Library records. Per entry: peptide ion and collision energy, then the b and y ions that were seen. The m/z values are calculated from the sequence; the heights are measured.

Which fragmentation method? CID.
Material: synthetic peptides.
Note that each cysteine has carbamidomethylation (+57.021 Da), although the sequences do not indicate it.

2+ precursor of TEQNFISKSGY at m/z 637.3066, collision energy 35
[
541.262 999 = y5,
654.346 636 = y6,
522.261 480 = y9²⁺,
620.267 451 = b5,
454.230 361 = y4,
733.352 358 = b6,
1035.510 314 = b9,
1092.532 278 = b10,
948.479 270 = b8,
915.457 259 = y8,
546.770 227 = b10²⁺,
801.414 211 = y7,
1043.516 204 = y9,
326.135 164 = y3,
239.103 150 = y2,
820.384 128 = b7,
473.199 108 = b4,
231.098 95 = b2,
359.156 79 = b3,
518.259 78 = b9²⁺,
182.081 54 = y1,
586.783 30 = y10²⁺,
458.232 29 = y8²⁺,
401.211 21 = y7²⁺,
1172.558 1 = y10,
271.134 1 = y5²⁺
]

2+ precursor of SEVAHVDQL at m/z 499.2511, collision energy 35
[
433.704 999 = b8²⁺,
866.400 750 = b8,
781.420 550 = y7,
217.082 462 = b2,
738.342 383 = b7,
682.352 252 = y6,
623.315 175 = b6,
316.150 129 = b3,
524.246 113 = b5,
260.160 111 = y2,
611.315 97 = y5,
375.187 84 = y3,
474.256 75 = y4,
369.674 67 = b7²⁺,
391.214 55 = y7²⁺,
387.187 50 = b4,
910.463 2 = y8,
312.161 1 = b6²⁺,
262.627 1 = b5²⁺
]

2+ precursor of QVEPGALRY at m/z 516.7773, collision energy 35
[
338.692 999 = y6²⁺,
676.378 510 = y6,
451.266 213 = y3,
805.420 160 = y7,
357.177 96 = b3,
228.134 60 = b2,
426.240 48 = b8²⁺,
579.325 47 = y5,
403.214 40 = y7²⁺,
182.081 29 = y1,
522.303 20 = y4,
582.288 6 = b6,
851.473 6 = b8,
695.372 4 = b7,
454.230 3 = b4,
904.489 2 = y8,
290.166 2 = y5²⁺,
261.655 1 = y4²⁺,
511.251 1 = b5
]

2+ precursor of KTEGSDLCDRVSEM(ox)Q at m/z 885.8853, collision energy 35
[
812.851 999 = b14²⁺,
1153.498 933 = y9,
765.356 902 = y6,
1006.415 867 = b9,
618.273 779 = b6,
821.838 775 = y14²⁺,
739.333 591 = b13²⁺,
1412.578 404 = y12,
1477.659 400 = b13,
1040.414 370 = y8,
1348.616 324 = b12,
731.357 257 = b7,
1261.584 242 = b11,
1541.621 185 = y13,
1268.525 178 = y10,
1642.668 159 = y14,
294.112 149 = y2,
359.193 136 = b3,
1162.516 134 = b10,
674.812 122 = b12²⁺,
510.186 106 = y4,
1355.557 99 = y11,
609.255 67 = y5,
1624.694 62 = b14,
631.296 54 = b11²⁺,
503.246 54 = b5,
503.711 54 = b9²⁺,
891.388 45 = b8,
446.197 32 = b8²⁺,
423.154 32 = y3,
706.793 29 = y12²⁺,
678.282 24 = y11²⁺,
416.214 20 = b4,
634.766 20 = y10²⁺,
520.710 13 = y8²⁺,
577.252 11 = y9²⁺,
880.383 6 = y7,
581.761 5 = b10²⁺,
366.182 4 = b7²⁺
]

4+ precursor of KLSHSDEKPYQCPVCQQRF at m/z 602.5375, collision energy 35
[
593.299 999 = b10²⁺,
738.335 838 = y5,
547.747 723 = y8²⁺,
557.272 566 = b14³⁺,
737.343 427 = b12²⁺,
835.404 324 = b14²⁺,
491.898 284 = b12³⁺,
580.605 270 = y13³⁺,
578.305 241 = y4,
511.767 205 = b9²⁺,
467.732 178 = y7²⁺,
748.021 143 = b18³⁺,
450.246 123 = y3,
369.671 107 = y5²⁺,
934.456 104 = y7,
657.328 101 = b11²⁺,
553.309 90 = b5,
760.349 87 = y18³⁺,
653.301 82 = b16³⁺,
695.988 79 = b17³⁺,
797.379 71 = b7,
741.834 54 = y11²⁺,
668.336 52 = b6,
466.277 50 = b4,
837.404 48 = y6,
277.158 47 = b5²⁺,
322.187 46 = y2,
463.241 43 = b8²⁺,
785.870 42 = b13²⁺,
610.615 41 = b15³⁺,
1022.527 40 = b9,
915.419 35 = b15²⁺,
438.554 31 = b11³⁺,
334.672 30 = b6²⁺,
419.205 29 = y6²⁺,
870.403 28 = y13²⁺,
329.218 28 = b3,
693.308 27 = y10²⁺,
693.644 27 = y16³⁺,
722.655 27 = y17³⁺,
979.448 23 = b16²⁺,
618.947 20 = y14³⁺,
927.917 15 = y14²⁺,
223.450 15 = b6³⁺,
611.776 13 = y9²⁺,
341.514 12 = b9³⁺,
233.642 11 = b4²⁺,
242.186 10 = b2,
1094.487 10 = y8,
925.474 8 = b8,
309.163 8 = b8³⁺,
185.108 7 = b5³⁺,
971.433 6 = y15²⁺,
1043.478 4 = b17²⁺,
1121.528 2 = b18²⁺,
1313.648 2 = b11,
1083.478 2 = y17²⁺,
1185.590 1 = b10
]

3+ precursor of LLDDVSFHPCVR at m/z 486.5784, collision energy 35
[
672.822 999 = y11²⁺,
227.175 662 = b2,
501.253 361 = y8²⁺,
558.766 307 = y9²⁺,
451.719 225 = y7²⁺,
531.271 147 = y4,
616.280 132 = y10²⁺,
342.202 108 = b3,
457.229 77 = b4,
408.203 66 = y6²⁺,
668.330 49 = y5,
556.298 43 = b5,
464.232 41 = b8²⁺,
334.668 32 = y5²⁺,
643.330 20 = b6,
902.430 16 = y7,
266.139 15 = y4²⁺,
175.119 11 = y1,
434.218 10 = y3,
815.398 9 = y6,
642.308 9 = b11²⁺,
927.457 6 = b8,
274.187 5 = y2,
790.398 4 = b7,
512.759 1 = b9²⁺,
592.774 1 = b10²⁺,
1001.499 1 = y8
]

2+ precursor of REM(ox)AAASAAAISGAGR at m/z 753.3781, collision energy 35
[
631.352 999 = y7,
1059.525 934 = b11,
946.441 611 = b10,
1349.648 574 = y15,
860.458 476 = y10,
1073.570 474 = y13,
1331.637 463 = b15,
702.389 425 = y8,
646.298 425 = b6,
1002.533 398 = y12,
931.496 375 = y11,
875.404 306 = b9,
447.231 295 = y5,
438.206 286 = b9²⁺,
1146.557 284 = b12,
773.426 281 = y9,
575.261 257 = b5,
433.186 255 = b3,
286.151 248 = b2,
473.724 220 = b10²⁺,
1203.579 212 = b13,
387.217 207 = y9²⁺,
560.315 197 = y6,
360.199 165 = y4,
804.367 164 = b8,
402.687 163 = b8²⁺,
666.322 157 = b15²⁺,
1274.616 156 = b14,
530.266 156 = b11²⁺,
504.223 146 = b4,
303.178 141 = y3,
1220.605 136 = y14,
733.330 126 = b7,
537.289 117 = y13²⁺,
602.293 117 = b13²⁺,
466.251 101 = y11²⁺,
232.140 50 = y2,
675.328 46 = y15²⁺
]

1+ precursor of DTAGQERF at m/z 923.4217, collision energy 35
[
808.395 999 = y7,
758.343 65 = b7,
322.187 29 = y2,
707.347 24 = y6,
636.310 15 = y5,
602.242 9 = b6,
473.199 6 = b5,
451.230 6 = y3,
579.289 3 = y4,
345.140 2 = b4
]

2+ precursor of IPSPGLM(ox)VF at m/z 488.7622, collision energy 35
[
811.438 999 = b8,
166.086 425 = y1,
712.370 298 = b7,
265.155 170 = y2,
679.348 141 = y6,
298.176 120 = b3,
565.334 116 = b6,
412.190 102 = y3,
452.250 92 = b5,
211.144 85 = b2,
395.229 20 = b4,
766.380 12 = y7,
863.433 11 = y8,
582.296 7 = y5
]

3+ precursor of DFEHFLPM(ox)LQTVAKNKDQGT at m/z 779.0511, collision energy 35
[
903.975 999 = y16²⁺,
830.440 821 = y15²⁺,
1016.004 664 = b17²⁺,
789.357 635 = b6,
958.490 627 = b16²⁺,
861.442 544 = y8,
662.310 496 = y6,
676.273 484 = b5,
790.405 481 = y7,
972.504 424 = y17²⁺,
688.321 382 = b11²⁺,
737.855 336 = b12²⁺,
1061.559 306 = y10,
960.511 254 = y9,
1033.445 246 = b8,
529.204 239 = b4,
517.226 223 = b8²⁺,
1108.544 195 = b19²⁺,
886.409 158 = b7,
1146.529 139 = b9,
837.421 138 = b14²⁺,
637.797 135 = b10²⁺,
725.372 133 = y13²⁺,
1080.033 120 = b18²⁺,
1037.025 113 = y18²⁺,
651.854 108 = y12²⁺,
548.267 95 = y5,
573.768 92 = b9²⁺,
531.283 90 = y10²⁺,
1274.587 90 = b10,
894.443 82 = b15²⁺,
480.759 68 = y9²⁺,
305.146 58 = y3,
420.173 57 = y4,
431.225 54 = y8²⁺,
595.312 53 = y11²⁺,
1302.701 40 = y12,
392.145 39 = b3,
443.708 35 = b7²⁺,
1110.560 30 = y19²⁺,
395.182 28 = b6²⁺,
265.106 27 = b4²⁺,
263.103 24 = b2,
1545.741 18 = b13,
1189.617 17 = y11,
1474.703 15 = b12,
1375.635 11 = b11,
773.374 5 = b13²⁺,
1546.789 4 = y14
]